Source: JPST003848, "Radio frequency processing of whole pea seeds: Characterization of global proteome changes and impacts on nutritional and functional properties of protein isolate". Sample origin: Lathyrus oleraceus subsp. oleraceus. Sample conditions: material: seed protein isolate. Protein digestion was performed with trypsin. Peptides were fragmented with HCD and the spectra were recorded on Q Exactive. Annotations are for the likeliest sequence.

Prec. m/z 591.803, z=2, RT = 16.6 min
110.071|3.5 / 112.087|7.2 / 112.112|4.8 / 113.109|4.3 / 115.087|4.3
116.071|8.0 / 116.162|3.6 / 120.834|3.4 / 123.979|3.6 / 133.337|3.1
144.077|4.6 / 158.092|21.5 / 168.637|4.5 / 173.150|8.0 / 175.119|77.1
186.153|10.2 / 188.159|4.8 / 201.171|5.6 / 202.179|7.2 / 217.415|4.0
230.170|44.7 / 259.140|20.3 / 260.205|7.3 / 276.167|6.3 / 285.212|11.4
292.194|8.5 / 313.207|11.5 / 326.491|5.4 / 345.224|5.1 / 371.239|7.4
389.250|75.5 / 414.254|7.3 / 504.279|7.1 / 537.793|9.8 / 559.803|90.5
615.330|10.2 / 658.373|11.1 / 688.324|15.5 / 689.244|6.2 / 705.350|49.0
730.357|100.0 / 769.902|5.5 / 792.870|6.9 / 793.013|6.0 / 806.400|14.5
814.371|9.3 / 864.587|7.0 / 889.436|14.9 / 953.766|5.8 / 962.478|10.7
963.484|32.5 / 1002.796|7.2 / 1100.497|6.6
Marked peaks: imm(R-NH3) (112.087); y1-NH3 (158.092); y1 (175.119); tag ion (230.170); y2-NH3 (259.140); y2 (276.167); y3-H2O (371.239); y3 (389.250); b2-CH4SO (414.254); y4 (504.279); parent-CH4SO^2 (559.803); b4-CH4SO (615.330); y6-NH3 (688.324); y6 (705.350); b5-CH4SO (730.357); y7 (806.400); b6-H2O (889.436)
Peptide call: [TMT6plex]-M[Oxidation]TNSDLTR [99%]
Modifications: a TMT 6/10/11-plex tag on the N-terminus and oxidation on M1 | Molecular formula: C44[13C]4H84N13[15N]O18S | Matched intensity: 68% | Backbone bonds with an ion: 6 of 7 | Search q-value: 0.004 | Measured neutral mass: 1181.591 Da | Order not fixed by the main ion series: N3-S4